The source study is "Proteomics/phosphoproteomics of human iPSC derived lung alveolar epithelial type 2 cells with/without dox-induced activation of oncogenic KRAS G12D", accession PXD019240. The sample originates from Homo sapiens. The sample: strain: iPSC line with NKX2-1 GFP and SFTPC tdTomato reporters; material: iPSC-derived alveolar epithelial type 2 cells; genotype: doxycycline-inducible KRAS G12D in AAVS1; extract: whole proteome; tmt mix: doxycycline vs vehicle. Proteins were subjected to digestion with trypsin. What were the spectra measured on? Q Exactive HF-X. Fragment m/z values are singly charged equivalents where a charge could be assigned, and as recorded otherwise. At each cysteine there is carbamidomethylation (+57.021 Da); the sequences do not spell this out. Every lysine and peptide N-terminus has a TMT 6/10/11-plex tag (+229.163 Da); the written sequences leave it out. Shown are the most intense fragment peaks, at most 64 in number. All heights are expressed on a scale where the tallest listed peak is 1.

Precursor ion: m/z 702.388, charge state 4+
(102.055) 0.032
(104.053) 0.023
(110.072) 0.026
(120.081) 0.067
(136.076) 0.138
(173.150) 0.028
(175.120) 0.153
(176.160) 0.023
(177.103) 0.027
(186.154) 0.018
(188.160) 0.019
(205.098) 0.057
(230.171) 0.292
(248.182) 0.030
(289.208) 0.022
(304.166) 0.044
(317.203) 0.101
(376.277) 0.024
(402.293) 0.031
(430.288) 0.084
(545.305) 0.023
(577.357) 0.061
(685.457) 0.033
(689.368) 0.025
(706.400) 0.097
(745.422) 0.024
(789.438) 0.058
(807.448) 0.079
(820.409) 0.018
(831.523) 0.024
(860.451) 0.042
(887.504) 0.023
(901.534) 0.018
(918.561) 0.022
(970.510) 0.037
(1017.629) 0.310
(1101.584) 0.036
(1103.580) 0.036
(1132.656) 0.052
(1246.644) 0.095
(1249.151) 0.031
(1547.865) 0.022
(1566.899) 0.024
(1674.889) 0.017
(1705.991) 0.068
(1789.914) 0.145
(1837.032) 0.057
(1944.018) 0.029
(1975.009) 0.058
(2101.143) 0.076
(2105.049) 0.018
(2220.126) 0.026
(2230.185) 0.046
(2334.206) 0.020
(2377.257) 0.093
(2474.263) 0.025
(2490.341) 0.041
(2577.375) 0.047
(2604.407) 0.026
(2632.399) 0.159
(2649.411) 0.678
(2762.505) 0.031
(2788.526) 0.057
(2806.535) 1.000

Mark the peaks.
E immonium: 102.06
M immonium: 104.05
F immonium: 120.08
Y immonium: 136.08
y(1): 175.12
intact tag: 230.17
a(1): 289.21
b(1): 317.20
a(2): 402.29
b(2): 430.29
b(3): 577.36
y(4)-NH3: 685.46
internal-SKED: 689.37
b(4): 706.40
b(5)-H2O: 789.44
b(5): 807.45
y(5): 831.52
y(6)-NH3: 901.53
y(6): 918.56
b(6): 970.51
y(7): 1017.63
y(8): 1132.66
b(10): 1674.89
y(11): 1705.99
b(11): 1789.91
y(12): 1837.03
y(14): 2101.14
b(14): 2105.05
y(15): 2230.19
y(16): 2377.26
y(17): 2490.34
prec: 2806.54

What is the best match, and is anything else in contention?
SIFETYMSKEDVSEGLKR
Conf.: 0.99

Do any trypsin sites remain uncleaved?
2, located after K9 and K17.

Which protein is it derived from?
DIS3-like exonuclease 2 (DIS3L2, Q8IYB7), residues 48 to 65.